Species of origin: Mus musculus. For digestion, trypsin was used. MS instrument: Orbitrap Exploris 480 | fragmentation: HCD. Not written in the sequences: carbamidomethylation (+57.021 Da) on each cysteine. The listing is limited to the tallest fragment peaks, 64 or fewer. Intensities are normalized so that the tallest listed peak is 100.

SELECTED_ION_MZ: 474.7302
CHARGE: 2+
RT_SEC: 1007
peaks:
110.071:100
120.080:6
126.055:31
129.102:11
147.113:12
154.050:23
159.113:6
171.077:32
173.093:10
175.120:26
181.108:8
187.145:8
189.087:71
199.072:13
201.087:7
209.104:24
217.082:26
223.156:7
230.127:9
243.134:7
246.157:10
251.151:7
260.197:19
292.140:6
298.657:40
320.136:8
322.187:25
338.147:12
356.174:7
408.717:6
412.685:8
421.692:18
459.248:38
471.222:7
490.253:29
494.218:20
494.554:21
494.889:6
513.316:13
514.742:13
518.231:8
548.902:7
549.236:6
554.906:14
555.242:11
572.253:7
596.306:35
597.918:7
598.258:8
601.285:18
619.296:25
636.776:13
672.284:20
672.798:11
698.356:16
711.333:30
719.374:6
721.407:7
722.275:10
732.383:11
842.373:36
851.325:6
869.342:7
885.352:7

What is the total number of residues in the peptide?
8 residues in total.

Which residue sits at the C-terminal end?
K = lysine.

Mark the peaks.
147.113 -> y1 +K, 260.197 -> y2 +L, 490.253 -> y4 +N(+0.98)D, 619.296 -> y5 +E, 732.383 -> y6 +L, 217.082 -> b2 +ES, 129.102 -> y1-H2O, 601.285 -> y5-H2O, 199.072 -> b2-H2O, 189.087 -> a2

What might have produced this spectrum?
ESLEN(+0.98)DLK - strong

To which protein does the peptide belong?
Programmed cell death 6-interacting protein (Pdcd6ip, Q9WU78), residues 567 to 574.

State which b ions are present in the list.
b2.

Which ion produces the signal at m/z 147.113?
mz=147.113; ion=y1; description=the last residue (K), charge 1+